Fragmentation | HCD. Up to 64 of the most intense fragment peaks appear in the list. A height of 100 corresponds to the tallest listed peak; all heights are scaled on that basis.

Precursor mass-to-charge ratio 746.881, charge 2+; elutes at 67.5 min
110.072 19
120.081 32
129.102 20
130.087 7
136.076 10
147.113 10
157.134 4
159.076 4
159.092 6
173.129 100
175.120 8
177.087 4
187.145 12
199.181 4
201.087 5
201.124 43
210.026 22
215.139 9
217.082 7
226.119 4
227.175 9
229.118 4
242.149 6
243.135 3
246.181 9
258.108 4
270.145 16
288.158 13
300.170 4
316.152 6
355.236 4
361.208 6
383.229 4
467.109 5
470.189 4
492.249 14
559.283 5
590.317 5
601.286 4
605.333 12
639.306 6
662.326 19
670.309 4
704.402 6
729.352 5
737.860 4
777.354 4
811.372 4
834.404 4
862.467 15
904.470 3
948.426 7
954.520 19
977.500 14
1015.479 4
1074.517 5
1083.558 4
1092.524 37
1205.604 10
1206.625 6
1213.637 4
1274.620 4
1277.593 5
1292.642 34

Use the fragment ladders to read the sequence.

At charge 2+, a precursor m/z of 746.881 gives a neutral mass of 1491.747 Da.

The y series is read from the C-terminus and starts from water plus a proton (19.018):
y1 147.113: +128.095 = K
y2 246.181: +99.068 = V
y3 361.208: +115.027 = D
y4 492.249: +131.041 = M
y5 605.333: +113.084 = L/I
y6 704.402: +99.069 = V
y8 862.467: +158.065 = a gap consistent with A + S, or G + T
y9 977.500: +115.033 = tentatively D
y10 1092.524: +115.024 = D
y11 1205.604: +113.080 = L/I
y12 1292.642: +87.038 = S
Spacing between the final y ion and MH+: 200.11 = a gap consistent with L/I + S, or T + V

b ladder as read from the N-terminus, with a proton (1.007) as the base:
b2 201.124: +200.117 = a gap consistent with L/I + S, or T + V
b3 288.158: +87.034 = S

These steps get as far as (200.117 Da)SLD(115.033 Da)(158.065 Da)VLMDVK, leaving the gaps open. L stands for leucine or isoleucine, which have the same mass.

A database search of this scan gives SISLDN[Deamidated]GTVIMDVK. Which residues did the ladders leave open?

200.117 Da is SI, whose residues add up to 200.116.
115.033 Da is N[Deamidated], whose residues add up to 115.027.
158.065 Da is GT, whose residues add up to 158.069.
Calculated mass 1491.749 Da; observed 1491.747 Da.

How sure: 0.99
Annotated peaks: 147.113 y1 +K | 246.181 y2 +V | 361.208 y3 +D | 492.249 y4 +M | 605.333 y5 +I | 704.402 y6 +V | 862.467 y8 +GT | 977.500 y9 +N[Deamidated] | 1092.524 y10 +D | 1205.604 y11 +L | 1292.642 y12 +S | 201.124 b2 +SI | 288.158 b3 +S | 129.102 y1-H2O | 130.087 y1-NH3 | 1074.517 y10-H2O | 1274.620 y12-H2O | 270.145 b3-H2O | 383.229 b4-H2O | 670.309 b7-H2O | 173.129 a2 | 159.076 internal GT | 229.118 internal LD | 316.152 internal SLD